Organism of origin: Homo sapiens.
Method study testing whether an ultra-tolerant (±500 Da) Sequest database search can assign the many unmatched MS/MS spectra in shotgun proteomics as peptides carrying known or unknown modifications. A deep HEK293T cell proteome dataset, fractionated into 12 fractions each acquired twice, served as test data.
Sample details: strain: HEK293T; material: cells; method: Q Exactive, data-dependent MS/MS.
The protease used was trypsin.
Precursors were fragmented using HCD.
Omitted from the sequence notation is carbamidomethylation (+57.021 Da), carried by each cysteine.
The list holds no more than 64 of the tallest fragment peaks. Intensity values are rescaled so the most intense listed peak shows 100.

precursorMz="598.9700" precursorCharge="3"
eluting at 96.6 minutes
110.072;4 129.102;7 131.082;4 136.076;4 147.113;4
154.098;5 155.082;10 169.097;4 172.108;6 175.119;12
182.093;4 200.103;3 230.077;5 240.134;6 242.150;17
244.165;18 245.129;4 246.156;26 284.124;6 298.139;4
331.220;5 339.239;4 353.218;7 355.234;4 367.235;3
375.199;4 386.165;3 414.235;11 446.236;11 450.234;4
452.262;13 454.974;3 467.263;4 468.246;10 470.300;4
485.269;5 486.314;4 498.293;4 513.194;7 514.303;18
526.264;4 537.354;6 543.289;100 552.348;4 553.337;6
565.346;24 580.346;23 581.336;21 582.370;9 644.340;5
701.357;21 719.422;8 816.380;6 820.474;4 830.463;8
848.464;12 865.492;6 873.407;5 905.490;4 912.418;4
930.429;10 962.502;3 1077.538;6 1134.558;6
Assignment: QALRLPGEGGN[Deamidated]GTPAEAR [highly likely]
Modified residues: deamidation on N11 | Monoisotopic mass: 1793.9020 Da | Mass error: -7.7 ppm | Matched intensity: 59% | Species: Homo sapiens | Precursor neutral mass: 1793.888 Da | Residues whose order the peaks leave open: Q1-A2, L3-L5, P6-E8
Fragment ions: 175.119 = y1, 246.156 = y2, 375.199 = y3, 446.236 = y4, 543.289 = y5, 644.340 = y6, 701.357 = y7, 816.380 = y8, 873.407 = y9, 930.429 = y10, 200.103 = b2, 582.370 = b5, 865.492 = b8, 526.264 = y5-NH3, 912.418 = y10-H2O, 182.093 = b2-H2O, 452.262 = b4-NH3, 565.346 = b5-NH3, 719.422 = b7-NH3, 848.464 = b8-NH3, 905.490 = b9-NH3, 962.502 = b10-NH3, 1077.538 = b11-NH3, 1134.558 = b12-NH3, 172.108 = a2, 155.082 = PG internal, 169.097 = PA internal, 230.077 = GGN[Deamidated] internal, 284.124 = PGE internal, 298.139 = PAE internal, 513.194 = PGEGGN[Deamidated] internal